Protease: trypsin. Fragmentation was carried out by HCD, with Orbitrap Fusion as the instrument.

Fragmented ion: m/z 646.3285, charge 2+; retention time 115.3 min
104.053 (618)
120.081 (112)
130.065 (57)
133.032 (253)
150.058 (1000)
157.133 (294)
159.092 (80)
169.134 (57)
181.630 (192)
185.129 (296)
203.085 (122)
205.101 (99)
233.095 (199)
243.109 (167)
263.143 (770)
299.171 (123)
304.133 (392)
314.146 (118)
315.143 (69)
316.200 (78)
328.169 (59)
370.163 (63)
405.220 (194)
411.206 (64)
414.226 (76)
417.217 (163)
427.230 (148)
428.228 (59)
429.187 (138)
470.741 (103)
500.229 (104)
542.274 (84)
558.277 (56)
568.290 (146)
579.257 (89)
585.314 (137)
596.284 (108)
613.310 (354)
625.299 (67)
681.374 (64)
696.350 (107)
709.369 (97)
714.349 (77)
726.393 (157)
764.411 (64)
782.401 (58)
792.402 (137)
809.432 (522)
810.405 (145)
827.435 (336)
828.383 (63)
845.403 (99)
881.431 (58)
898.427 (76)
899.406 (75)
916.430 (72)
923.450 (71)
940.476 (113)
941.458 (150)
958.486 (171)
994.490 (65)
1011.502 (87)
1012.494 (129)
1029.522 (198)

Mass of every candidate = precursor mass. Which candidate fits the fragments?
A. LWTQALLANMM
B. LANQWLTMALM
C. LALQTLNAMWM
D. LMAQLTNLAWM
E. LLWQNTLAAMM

Selected: B, LANQWLTMALM. The b and y ions that match come to 2 for A, 10 for B, 2 for C, 1 for D and 1 for E.

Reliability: 0.99
Ion assignments: 104.053 -> immonium M | 150.058 -> y1 | 157.133 -> a2 | 159.092 -> immonium W | 185.129 -> b2 | 203.085 -> internal-MA | 205.101 -> internal-TM-CO | 233.095 -> internal-TM | 243.109 -> internal-NQ | 263.143 -> y2 | 299.171 -> b3 | 304.133 -> internal-TMA | 314.146 -> internal-ANQ | 315.143 -> internal-QW | 417.217 -> internal-LTMA | 427.230 -> b4 | 428.228 -> internal-QWL | 429.187 -> internal-NQW | 500.229 -> internal-ANQW | 542.274 -> internal-NQWL | 585.314 -> a5 | 596.284 -> b5-NH3 | 613.310 -> b5 | 709.369 -> b6-NH3 | 726.393 -> b6 | 809.432 -> b7-H2O | 827.435 -> b7 | 940.476 -> b8-H2O | 941.458 -> b8-NH3 | 958.486 -> b8 | 1011.502 -> b9-H2O | 1012.494 -> b9-NH3 | 1029.522 -> b9